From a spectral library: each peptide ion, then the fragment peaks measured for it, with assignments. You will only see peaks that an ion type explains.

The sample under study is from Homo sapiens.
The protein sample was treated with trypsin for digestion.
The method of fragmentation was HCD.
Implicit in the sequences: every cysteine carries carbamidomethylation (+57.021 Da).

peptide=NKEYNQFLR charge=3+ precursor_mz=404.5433
120.08 ... 213 [imm(F)],
136.08 ... 265 [imm(Y)],
158.09 ... 72 [y1-NH3],
175.12 ... 520 [y1],
226.12 ... 77 [b2-NH3],
243.14 ... 66 [b2],
268.13 ... 60 [b4++],
271.18 ... 107 [y2-NH3],
278.11 ... 31 [int YN],
288.20 ... 999 [y2],
316.64 ... 31 [b5-NH3++],
325.15 ... 39 [b5++],
354.18 ... 48 [b3-H2O],
355.16 ... 29 [b3-NH3],
372.19 ... 85 [b3],
418.24 ... 26 [y3-NH3],
435.27 ... 506 [y3],
517.24 ... 31 [b4-H2O],
518.23 ... 33 [b4-NH3],
535.25 ... 81 [b4],
545.32 ... 32 [y4-H2O],
546.30 ... 185 [y4-NH3],
563.33 ... 128 [y4],
632.27 ... 27 [b5-NH3]
Est. probability: 0.99

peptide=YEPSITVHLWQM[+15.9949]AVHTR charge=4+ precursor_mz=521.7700
110.07 ... 225 [imm(H)],
136.08 ... 999 [imm(Y)],
157.10 ... 118 [int PS-CO],
159.09 ... 96 [imm(W)],
173.13 ... 153 [int SI-CO],
175.12 ... 81 [y1],
185.09 ... 164 [int PS],
201.12 ... 79 [int SI],
265.12 ... 801 [a2],
276.17 ... 85 [y2],
293.12 ... 238 [b2],
338.18 ... 87 [int TVH],
413.23 ... 242 [y3],
448.74 ... 137 [y15++++],
448.99 ... 76 [y15++++ isotope],
451.27 ... 84 [int ITVH],
498.93 ... 64 [y12+++],
512.30 ... 150 [y4],
565.64 ... 43 [y14+++],
583.33 ... 148 [y5],
597.99 ... 174 [y15+++],
615.84 ... 41 [y10-CH4SO++],
647.83 ... 165 [y10++],
666.37 ... 121 [y6-CH4SO],
697.37 ... 40 [y11++],
715.89 ... 37 [y12-CH4SO++],
730.38 ... 110 [y6],
747.89 ... 189 [y12++],
772.43 ... 40 [y13-CH4SO++],
794.43 ... 115 [y7-CH4SO],
804.43 ... 102 [y13++],
815.95 ... 79 [y14-CH4SO++],
816.46 ... 88 [y14-CH4SO++ isotope],
847.95 ... 191 [y14++],
858.42 ... 132 [y7],
980.51 ... 151 [y8-CH4SO],
1044.52 ... 117 [y8],
1093.59 ... 74 [y9-CH4SO],
1157.60 ... 67 [y9]
Est. probability: 0.99

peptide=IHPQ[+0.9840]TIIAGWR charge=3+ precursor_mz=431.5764
110.07 ... 80 [imm(H)],
157.13 ... 35 [int IA-CO],
158.09 ... 48 [y1-NH3],
159.09 ... 106 [imm(W)],
175.12 ... 204 [y1],
185.13 ... 24 [int IA],
199.11 ... 26 [int PQ[+0.9840]-CO],
216.11 ... 38 [int GW-CO],
223.16 ... 35 [a2],
227.10 ... 69 [int PQ[+0.9840]],
235.12 ... 31 [int HP],
244.11 ... 67 [int GW],
251.15 ... 282 [b2],
310.14 ... 178 [int PQ[+0.9840]T-H2O],
315.14 ... 18 [int AGW],
328.15 ... 170 [int PQ[+0.9840]T],
344.17 ... 59 [y2-NH3],
361.20 ... 60 [y2],
401.19 ... 51 [y3-NH3],
418.22 ... 445 [y3],
441.24 ... 87 [int PQ[+0.9840]TI],
472.23 ... 75 [y4-NH3],
477.25 ... 44 [b4],
489.26 ... 999 [y4],
550.30 ... 16 [a5],
554.32 ... 35 [int PQ[+0.9840]TII],
560.28 ... 160 [b5-H2O],
578.30 ... 172 [b5],
585.32 ... 18 [y5-NH3],
602.34 ... 391 [y5],
663.39 ... 48 [a6],
673.37 ... 196 [b6-H2O],
691.38 ... 189 [b6],
715.43 ... 17 [y6],
804.47 ... 31 [b7]
Est. probability: 0.99

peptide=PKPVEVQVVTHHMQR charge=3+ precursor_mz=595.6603
169.13 ... 116 [int PV-CO],
197.13 ... 97 [int PV],
226.16 ... 351 [b2],
326.17 ... 342 [int PVE],
425.24 ... 108 [int PVEV],
434.22 ... 89 [y3],
553.30 ... 116 [int PVEVQ],
682.35 ... 301 [y11++],
708.34 ... 123 [y5],
780.41 ... 999 [y13++],
809.38 ... 133 [y6],
908.45 ... 198 [y7],
1135.59 ... 189 [y9]
Est. probability: 0.99

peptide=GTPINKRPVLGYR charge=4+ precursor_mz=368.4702
131.08 ... 254 [a2],
136.08 ... 75 [imm(Y)],
158.09 ... 18 [y1-NH3],
159.08 ... 165 [b2],
175.12 ... 113 [y1],
183.15 ... 342 [int PI-CO],
211.15 ... 80 [int PI],
338.19 ... 32 [y2],
395.20 ... 305 [y3],
430.76 ... 33 [y7++],
438.27 ... 618 [y11+++],
473.28 ... 98 [b9-H2O++],
494.81 ... 113 [y8++],
508.29 ... 85 [y4],
543.31 ... 121 [y9-NH3++],
551.83 ... 999 [y9++],
599.86 ... 20 [y10-NH3++],
608.37 ... 619 [y10++],
704.41 ... 122 [y6]
Est. probability: 0.99